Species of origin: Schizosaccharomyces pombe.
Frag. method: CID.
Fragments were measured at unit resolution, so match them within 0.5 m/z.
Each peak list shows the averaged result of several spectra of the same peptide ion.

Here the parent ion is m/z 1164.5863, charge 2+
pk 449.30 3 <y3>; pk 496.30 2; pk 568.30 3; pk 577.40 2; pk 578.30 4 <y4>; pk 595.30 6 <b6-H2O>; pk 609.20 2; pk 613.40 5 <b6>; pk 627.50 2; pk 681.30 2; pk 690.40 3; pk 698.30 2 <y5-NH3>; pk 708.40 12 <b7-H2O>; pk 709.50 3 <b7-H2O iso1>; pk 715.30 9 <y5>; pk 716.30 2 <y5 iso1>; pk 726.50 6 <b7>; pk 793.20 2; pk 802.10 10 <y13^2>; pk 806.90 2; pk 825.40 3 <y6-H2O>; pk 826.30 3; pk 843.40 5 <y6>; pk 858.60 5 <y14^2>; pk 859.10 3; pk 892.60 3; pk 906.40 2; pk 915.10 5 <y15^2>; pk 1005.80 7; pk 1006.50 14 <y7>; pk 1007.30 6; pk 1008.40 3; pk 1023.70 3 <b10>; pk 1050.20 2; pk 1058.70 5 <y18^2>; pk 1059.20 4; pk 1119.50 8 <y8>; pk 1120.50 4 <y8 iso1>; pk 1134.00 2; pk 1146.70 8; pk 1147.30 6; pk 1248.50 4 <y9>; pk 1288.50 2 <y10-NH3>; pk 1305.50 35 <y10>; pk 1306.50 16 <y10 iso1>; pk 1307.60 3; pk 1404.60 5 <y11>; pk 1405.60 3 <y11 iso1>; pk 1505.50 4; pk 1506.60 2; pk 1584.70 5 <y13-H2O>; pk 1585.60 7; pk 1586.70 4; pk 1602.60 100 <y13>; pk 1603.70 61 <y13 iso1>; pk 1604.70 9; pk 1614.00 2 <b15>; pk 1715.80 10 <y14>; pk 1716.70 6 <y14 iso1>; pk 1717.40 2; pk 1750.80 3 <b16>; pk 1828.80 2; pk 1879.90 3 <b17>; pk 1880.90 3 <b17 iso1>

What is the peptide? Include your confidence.
VLTGELLPTVGEIYQHENC(cam)R
Certainty: 99%
Other contenders: none

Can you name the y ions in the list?
y3, y4, y5, y6, y7, y8, y9, y10, y11, y13, y14, y15 and y18.

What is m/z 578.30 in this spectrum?
It is y4 at m/z 578.30: the last 4 residues (ENCR), charge 1+.